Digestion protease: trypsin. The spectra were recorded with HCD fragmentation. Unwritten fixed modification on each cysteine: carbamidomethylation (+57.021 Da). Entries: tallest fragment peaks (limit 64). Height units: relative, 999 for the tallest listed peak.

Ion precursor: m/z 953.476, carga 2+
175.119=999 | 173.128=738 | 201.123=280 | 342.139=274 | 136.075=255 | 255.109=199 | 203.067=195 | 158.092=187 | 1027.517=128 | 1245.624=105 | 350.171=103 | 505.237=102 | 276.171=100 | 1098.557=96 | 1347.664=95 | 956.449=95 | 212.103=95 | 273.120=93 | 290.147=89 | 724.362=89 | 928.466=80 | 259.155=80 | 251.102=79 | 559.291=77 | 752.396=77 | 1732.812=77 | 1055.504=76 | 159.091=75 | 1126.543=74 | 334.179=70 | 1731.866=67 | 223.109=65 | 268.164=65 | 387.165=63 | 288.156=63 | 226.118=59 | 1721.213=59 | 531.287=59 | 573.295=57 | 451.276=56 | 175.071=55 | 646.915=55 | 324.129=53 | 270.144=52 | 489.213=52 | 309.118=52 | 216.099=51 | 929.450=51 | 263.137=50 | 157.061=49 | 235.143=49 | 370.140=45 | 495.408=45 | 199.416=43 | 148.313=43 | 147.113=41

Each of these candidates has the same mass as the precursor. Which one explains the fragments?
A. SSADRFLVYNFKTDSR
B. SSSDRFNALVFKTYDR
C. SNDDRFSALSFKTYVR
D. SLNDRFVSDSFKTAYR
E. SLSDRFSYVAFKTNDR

Answer: E (SLSDRFSYVAFKTNDR). Series b and y, matched ions: 3 for A, 4 for B, 2 for C, 3 for D and 12 for E.

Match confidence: near certain, 99%
What each peak is:
Y immonium 136.08
y1-17 158.09
a2 173.13
int. SD-28 175.07
y1 175.12
b2 201.12
int. SD 203.07
int. TN 216.10
int. SY-28 223.11
int. YV-28 235.14
int. SY 251.10
int. YV 263.14
b3-18 270.14
y2-17 273.12
int. FK 276.17
b3 288.16
y2 290.15
int. YVA 334.18
int. SYV 350.17
y3-17 387.17
y4 505.24
a5 531.29
b5 559.29
y12(2+) 752.40
b8 956.45
a9 1027.52
b9 1055.50
a10 1098.56
b10 1126.54
y11 1347.66
b15 1731.87